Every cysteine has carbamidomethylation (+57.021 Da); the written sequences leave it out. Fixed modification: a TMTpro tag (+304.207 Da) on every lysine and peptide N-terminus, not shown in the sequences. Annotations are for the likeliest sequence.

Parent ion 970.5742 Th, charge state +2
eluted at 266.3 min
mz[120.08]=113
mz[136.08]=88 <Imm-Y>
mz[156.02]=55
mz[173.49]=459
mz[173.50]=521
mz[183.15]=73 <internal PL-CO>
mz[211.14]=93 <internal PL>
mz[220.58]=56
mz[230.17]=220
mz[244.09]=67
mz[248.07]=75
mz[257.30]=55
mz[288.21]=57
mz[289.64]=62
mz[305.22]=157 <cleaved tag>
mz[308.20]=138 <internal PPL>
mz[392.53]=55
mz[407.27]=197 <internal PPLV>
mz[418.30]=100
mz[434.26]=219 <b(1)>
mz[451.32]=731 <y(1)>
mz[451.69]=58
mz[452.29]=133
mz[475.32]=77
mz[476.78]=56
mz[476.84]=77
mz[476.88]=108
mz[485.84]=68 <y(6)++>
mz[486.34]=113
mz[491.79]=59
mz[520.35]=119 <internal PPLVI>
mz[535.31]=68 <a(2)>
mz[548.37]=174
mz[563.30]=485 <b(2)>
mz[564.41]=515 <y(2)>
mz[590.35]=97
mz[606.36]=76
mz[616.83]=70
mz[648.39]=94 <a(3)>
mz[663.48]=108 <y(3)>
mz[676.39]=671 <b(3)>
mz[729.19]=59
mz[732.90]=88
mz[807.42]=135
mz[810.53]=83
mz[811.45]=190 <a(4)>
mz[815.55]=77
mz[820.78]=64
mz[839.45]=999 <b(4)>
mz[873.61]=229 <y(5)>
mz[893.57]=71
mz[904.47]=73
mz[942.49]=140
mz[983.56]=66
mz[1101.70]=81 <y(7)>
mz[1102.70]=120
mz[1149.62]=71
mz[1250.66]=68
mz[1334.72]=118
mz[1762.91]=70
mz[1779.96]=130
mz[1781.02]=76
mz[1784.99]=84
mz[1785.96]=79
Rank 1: EELYMPPLVIK
Match confidence: 99%
Next best: nothing close
Modified residues: only the fixed ones | Chemical formula: C79[13C]14H152N14[15N]4O23S | Theoretical neutral mass: 1939.1350 Da | Error: -0.6 ppm | Matched intensity: 53% | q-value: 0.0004 | From protein: Myoferlin (Myof, Q69ZN7) | Location: 1353-1363 | Neutral mass: 1939.134 Da

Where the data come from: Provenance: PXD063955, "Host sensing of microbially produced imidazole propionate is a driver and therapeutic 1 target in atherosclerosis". organism=Mus musculus. Cleaved with trypsin. Instrument and fragmentation method: Orbitrap Fusion, HCD.